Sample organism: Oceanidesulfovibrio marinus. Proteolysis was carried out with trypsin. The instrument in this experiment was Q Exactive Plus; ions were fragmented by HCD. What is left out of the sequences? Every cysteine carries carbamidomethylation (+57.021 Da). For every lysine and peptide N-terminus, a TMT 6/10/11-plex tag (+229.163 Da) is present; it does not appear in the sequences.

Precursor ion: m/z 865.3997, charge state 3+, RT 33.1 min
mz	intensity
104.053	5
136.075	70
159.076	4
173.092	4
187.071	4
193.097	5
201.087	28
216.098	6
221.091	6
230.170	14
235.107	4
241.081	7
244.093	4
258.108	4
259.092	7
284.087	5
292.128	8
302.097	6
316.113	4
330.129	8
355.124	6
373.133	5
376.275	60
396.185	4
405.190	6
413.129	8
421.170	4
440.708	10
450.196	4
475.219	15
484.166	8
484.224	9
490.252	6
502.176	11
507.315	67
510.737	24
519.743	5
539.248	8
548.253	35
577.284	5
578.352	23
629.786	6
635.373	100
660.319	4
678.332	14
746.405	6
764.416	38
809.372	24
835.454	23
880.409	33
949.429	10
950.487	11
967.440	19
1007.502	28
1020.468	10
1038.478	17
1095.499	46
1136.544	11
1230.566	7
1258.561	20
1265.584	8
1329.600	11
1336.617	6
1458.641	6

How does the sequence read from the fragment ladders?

The neutral mass calculated from the precursor m/z 865.3997 and charge 3+ is 2593.177 Da.

The y ladder begins at 19.018 (water plus a proton) and is read from the C-terminus:
y1 376.275: +357.257 = K(+229.16)
y2 507.315: +131.040 = M
y3 578.352: +71.037 = A
y4 635.373: +57.021 = G
y5 764.416: +129.043 = E
y6 835.454: +71.038 = A
y7 950.487: +115.033 = D
y8 1007.502: +57.015 = G
y9 1136.544: +129.042 = E
y10 1265.584: +129.040 = E
y11 1336.617: +71.033 = A
MH+ minus the last y ion: 1257.57 = a stretch of undetermined residues

b series, N-terminal residue first, counted from a proton (1.007):
b2 490.252: +489.245 = a gap that may be E + M, after taking off the terminal +229.16 (this step gives no order)
b3 577.284: +87.032 = S
b4 678.332: +101.048 = T
b5 809.372: +131.040 = M
b6 880.409: +71.037 = A
b7 967.440: +87.031 = S
b8 1038.478: +71.038 = A
b9 1095.499: +57.021 = G
b10 1258.561: +163.062 = Y
b11 1329.600: +71.039 = A
b12 1458.641: +129.041 = E

Reading, N- to C-terminus: {489.245}STMASAGYAEEGDAEGAMK (unresolved stretches are given as masses).

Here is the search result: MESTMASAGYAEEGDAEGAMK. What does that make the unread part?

[TMT6plex]-ME accounts for the 489.245 gap (calc. 489.246).
The whole peptide comes to 2593.175 Da, against 2593.177 measured.

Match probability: 0.99
Identified fragments:
376.275 → y1+ +K
507.315 → y2+ +M
578.352 → y3+ +A
635.373 → y4+ +G
764.416 → y5+ +E
835.454 → y6+ +A
950.487 → y7+ +D
1007.502 → y8+ +G
1136.544 → y9+ +E
1265.584 → y10+ +E
1336.617 → y11+ +A
490.252 → b2+ +ME
577.284 → b3+ +S
678.332 → b4+ +T
809.372 → b5+ +M
880.409 → b6+ +A
967.440 → b7+ +S
1038.478 → b8+ +A
1095.499 → b9+ +G
1258.561 → b10+ +Y
1329.600 → b11+ +A
1458.641 → b12+ +E
746.405 → y5-H2O+
660.319 → b4-H2O+
949.429 → b7-H2O+
1020.468 → b8-H2O+
1230.566 → a10+
159.076 → int(AS)
173.092 → int(AE-CO)
187.071 → int(EG)
193.097 → int(GY-CO)
201.087 → int(AE)
216.098 → int(SAG)
221.091 → int(GY)
235.107 → int(YA)
241.081 → int(EE-H2O)
244.093 → int(GDA)
258.108 → int(AEG)
259.092 → int(EE)
284.087 → int(EGD-H2O)
292.128 → int(AGY)
302.097 → int(EGD)
316.113 → int(EEG)
330.129 → int(AEE)
373.133 → int(EGDA)
421.170 → int(GYAE)
104.053 → immonium M
136.075 → immonium Y
230.170 → intact tag